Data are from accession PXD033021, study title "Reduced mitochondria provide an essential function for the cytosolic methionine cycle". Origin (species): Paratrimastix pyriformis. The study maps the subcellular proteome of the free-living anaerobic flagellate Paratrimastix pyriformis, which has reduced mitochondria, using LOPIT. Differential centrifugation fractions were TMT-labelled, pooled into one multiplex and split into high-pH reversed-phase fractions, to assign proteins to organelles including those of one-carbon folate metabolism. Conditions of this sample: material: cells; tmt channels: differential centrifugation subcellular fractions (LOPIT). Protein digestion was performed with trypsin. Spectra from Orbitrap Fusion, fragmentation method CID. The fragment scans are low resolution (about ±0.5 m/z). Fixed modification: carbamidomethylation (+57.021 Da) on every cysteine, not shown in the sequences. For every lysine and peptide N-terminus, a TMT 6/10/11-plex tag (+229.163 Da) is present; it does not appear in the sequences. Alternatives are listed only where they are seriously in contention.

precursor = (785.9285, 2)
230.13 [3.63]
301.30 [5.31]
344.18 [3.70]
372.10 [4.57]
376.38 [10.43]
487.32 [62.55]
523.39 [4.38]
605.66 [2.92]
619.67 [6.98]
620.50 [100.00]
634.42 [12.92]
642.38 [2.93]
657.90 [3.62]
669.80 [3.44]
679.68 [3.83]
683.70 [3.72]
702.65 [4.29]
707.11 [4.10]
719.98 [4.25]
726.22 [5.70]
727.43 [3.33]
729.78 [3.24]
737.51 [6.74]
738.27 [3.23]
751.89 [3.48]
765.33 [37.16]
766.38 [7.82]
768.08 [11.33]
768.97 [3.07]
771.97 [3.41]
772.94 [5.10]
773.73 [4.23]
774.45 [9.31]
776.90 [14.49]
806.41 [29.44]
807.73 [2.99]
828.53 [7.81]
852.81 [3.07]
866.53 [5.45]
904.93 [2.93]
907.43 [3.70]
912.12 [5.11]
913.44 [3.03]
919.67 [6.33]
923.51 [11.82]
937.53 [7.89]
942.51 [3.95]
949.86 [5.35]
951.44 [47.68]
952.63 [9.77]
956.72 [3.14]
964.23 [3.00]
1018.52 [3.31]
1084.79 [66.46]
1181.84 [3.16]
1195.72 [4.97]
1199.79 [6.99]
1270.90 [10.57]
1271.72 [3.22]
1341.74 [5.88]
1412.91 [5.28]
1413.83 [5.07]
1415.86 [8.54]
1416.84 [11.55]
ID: AAN(+0.98)FMWPFK, probability 0.99
Molecular formula: C71[13C]8H113N13[15N]2O16S
Calculated monoisotopic mass: 1569.8420 Da
Explained intensity: 70%
Cleavages seen: 8 of 8
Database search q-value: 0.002
Source protein: Multisubstrate pseudouridine synthase 7 (PAPYR_1242, A0ABQ8USG0)
Taxon: Paratrimastix pyriformis
Precursor neutral mass: 1569.842 Da
Fragment annotation: 620.50 y3, 1084.79 y6, 487.32 b3, 951.44 b6, 765.33 b5, 806.41 y4, 776.90 prec-H2O 2+, 634.42 b4, 923.51 a6, 1270.90 y8, 376.38 y1, 952.63 b6 13C, 937.53 y5, 766.38 b5 13C, 1199.79 y7, 737.51 a5, 301.30 b1, 1195.72 b8, 523.39 y2, 344.18 a2, 1271.72 y8 13C